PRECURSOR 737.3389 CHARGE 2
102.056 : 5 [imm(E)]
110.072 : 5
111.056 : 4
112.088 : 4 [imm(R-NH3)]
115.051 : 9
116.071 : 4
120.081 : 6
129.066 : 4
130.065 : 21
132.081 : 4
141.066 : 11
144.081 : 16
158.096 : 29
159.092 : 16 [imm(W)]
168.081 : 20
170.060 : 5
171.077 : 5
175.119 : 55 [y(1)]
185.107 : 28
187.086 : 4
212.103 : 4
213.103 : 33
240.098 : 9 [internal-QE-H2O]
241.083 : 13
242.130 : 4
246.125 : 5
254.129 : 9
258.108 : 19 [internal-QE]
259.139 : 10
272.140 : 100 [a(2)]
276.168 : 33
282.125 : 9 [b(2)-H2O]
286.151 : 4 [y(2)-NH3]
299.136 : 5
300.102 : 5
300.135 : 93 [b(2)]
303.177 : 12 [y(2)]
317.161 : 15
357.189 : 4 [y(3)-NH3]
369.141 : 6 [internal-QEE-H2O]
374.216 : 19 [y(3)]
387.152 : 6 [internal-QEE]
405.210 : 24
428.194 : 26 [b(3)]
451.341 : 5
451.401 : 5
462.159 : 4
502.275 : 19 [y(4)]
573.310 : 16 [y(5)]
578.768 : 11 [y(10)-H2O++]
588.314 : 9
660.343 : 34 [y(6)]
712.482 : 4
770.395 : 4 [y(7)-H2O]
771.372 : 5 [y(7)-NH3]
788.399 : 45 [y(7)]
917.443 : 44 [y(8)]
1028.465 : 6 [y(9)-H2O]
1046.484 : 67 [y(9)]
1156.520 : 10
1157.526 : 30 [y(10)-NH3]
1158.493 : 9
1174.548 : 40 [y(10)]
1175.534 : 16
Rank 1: [Delta:H(2)C(2)]-SWQEEQSAQAQR
Reliability: moderate
Close rivals: none
Precursor neutral mass: 1472.663 Da

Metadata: Species: Homo sapiens. Recorded for this sample: strain: Flp-In T-REx HEK293; material: cell lysate; genotype: stable expression of EGFP-CALCOCO1; treatment: bait: EGFP-CALCOCO1; extract: GFP immunoprecipitate. Digested with trypsin. Instrument: Q Exactive, HCD.